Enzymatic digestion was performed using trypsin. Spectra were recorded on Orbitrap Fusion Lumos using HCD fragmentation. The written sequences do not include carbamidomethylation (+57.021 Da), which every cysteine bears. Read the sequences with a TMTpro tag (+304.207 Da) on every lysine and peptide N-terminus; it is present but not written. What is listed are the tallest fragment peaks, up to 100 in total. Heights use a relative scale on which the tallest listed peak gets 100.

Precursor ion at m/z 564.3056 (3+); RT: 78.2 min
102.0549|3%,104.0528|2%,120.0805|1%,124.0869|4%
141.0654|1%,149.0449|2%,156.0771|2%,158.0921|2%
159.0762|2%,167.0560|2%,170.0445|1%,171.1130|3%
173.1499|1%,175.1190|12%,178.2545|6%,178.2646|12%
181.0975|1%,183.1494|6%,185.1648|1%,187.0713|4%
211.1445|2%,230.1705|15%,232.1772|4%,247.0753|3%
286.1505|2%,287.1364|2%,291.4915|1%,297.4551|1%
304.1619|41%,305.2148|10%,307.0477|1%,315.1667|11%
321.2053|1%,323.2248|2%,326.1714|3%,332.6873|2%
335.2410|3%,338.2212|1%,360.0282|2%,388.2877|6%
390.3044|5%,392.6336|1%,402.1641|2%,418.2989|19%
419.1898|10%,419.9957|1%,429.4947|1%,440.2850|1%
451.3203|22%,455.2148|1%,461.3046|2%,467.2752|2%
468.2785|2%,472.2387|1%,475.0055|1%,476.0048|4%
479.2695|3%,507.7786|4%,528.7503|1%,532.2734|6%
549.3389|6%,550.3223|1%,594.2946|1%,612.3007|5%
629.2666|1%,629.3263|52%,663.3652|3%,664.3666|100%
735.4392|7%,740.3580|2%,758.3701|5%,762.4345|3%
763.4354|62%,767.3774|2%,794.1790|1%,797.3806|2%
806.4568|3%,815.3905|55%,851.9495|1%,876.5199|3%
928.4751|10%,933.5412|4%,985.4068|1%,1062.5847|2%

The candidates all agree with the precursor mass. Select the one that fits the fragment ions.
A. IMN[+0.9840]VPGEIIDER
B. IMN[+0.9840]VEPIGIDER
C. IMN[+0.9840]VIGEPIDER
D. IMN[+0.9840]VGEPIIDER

C
b and y ions matched: 9 for A, 9 for B, 16 for C and 9 for D.

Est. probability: 99%
Annotated peaks: {"102.05": "imm. E", "104.05": "imm. M", "158.09": "y1-17", "159.08": "int. GE-28", "171.11": "int. IG", "175.12": "y1", "183.15": "int. PI-28", "187.07": "int. GE", "211.14": "int. PI", "247.08": "int. MN[+0.9840]", "286.15": "y2-18", "287.14": "y2-17", "304.16": "y2", "305.21": "tag ion", "315.17": "y5^2+", "326.17": "int. PID", "390.30": "a1", "402.16": "y3-17", "418.30": "b1", "419.19": "y3", "455.21": "int. EPID", "532.27": "y4", "549.34": "b2", "612.30": "y5-17", "629.33": "y5", "664.37": "b3", "735.44": "a4", "740.36": "y6-18", "758.37": "y6", "763.44": "b4", "797.38": "y7-18", "815.39": "y7", "876.52": "b5", "928.48": "y8", "933.54": "b6", "1062.58": "b7"}